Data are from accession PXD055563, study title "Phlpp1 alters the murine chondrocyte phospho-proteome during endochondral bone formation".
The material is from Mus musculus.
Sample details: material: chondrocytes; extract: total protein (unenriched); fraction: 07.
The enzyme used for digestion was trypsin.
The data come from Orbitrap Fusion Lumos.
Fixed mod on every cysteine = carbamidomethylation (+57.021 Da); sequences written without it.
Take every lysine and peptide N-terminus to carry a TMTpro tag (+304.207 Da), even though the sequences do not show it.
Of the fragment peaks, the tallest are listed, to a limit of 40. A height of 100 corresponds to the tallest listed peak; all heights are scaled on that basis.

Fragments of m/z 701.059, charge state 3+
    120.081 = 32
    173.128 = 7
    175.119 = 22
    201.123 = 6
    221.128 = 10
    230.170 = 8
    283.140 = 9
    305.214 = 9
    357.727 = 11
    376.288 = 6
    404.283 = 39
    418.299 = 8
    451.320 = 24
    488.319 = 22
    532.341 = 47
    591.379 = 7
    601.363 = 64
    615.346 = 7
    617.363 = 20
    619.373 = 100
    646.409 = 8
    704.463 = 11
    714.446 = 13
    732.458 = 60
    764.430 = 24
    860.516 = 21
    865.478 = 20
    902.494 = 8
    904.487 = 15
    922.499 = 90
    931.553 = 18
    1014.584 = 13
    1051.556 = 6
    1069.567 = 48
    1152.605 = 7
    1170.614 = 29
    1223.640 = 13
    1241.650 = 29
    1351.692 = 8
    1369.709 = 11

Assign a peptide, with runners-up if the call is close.
VQSLQATFGTFESLLR
Assignment confidence: very high, 99%

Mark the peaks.
619.373: b3+; 922.499: y8+; 601.363: b3-H2O+; 732.458: b4+; 1069.567: y9+; 532.341: b2+; 404.283: b1+; 120.081: Imm-F; 1170.614: y10+; 1241.650: y11+; 764.430: y6+; 488.319: y4+; 175.119: y1+; 860.516: b5+; 617.363: y5+; 865.478: y7+; 931.553: b6+; 904.487: y8-H2O+; 1223.640: y11-H2O+; 1014.584: b7-H2O+; 714.446: b4-H2O+; 1369.709: y12+; 704.463: a4+; 305.214: whole tag; 1351.692: y12-H2O+; 173.128: internal-SL-CO; 591.379: a3+; 1152.605: y10-H2O+; 201.123: internal-SL; 376.288: a1+; 1051.556: y9-H2O+

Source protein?
Cytoskeleton-associated protein 4 (Ckap4, Q8BMK4), residues 141 to 156.

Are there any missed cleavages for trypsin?
No site was missed.

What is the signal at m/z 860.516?
m/z 860.516: b5+, the first 5 residues (VQSLQ), charge 1+.

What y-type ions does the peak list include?
y1, y4, y5, y6, y7, y8, y9, y10, y11 and y12.